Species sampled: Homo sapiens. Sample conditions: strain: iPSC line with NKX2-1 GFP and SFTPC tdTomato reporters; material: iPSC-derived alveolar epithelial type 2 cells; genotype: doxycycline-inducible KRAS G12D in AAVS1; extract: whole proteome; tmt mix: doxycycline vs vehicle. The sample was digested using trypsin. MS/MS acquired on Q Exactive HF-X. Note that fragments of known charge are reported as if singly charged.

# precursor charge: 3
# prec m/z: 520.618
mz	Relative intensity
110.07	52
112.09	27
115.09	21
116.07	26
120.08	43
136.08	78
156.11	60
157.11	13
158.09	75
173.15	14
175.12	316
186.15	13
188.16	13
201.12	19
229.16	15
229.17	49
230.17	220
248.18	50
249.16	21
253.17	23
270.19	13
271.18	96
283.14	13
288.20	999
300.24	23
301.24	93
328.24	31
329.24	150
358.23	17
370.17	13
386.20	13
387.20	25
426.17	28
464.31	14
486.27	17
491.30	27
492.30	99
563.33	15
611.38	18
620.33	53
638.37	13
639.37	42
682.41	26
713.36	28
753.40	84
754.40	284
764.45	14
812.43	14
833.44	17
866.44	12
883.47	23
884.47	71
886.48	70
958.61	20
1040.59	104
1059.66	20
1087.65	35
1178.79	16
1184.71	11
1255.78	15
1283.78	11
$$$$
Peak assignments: {"175.12": "y1", "387.20": "y3", "486.27": "y4", "358.23": "b1", "620.33": "b3", "833.44": "b5", "157.11": "y1-H2O", "158.09": "y1-NH3", "370.17": "y3-NH3", "112.09": "imm. R-NH3", "120.08": "imm. F", "230.17": "cleaved tag"}
Assignment: [TMT6plex]-QFDVNLQVPDR
P(correct): 0.99
Chemical formula: C66[13C]4H111N18[15N]O21 | Monoisotopic mass: 1558.8306 Da | Explained intensity: 22% | Bonds covered: 6 of 10 | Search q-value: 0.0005 | Protein: Transport and Golgi organization protein 1 homolog (MIA3, Q5JRA6) | Position in protein: 753-763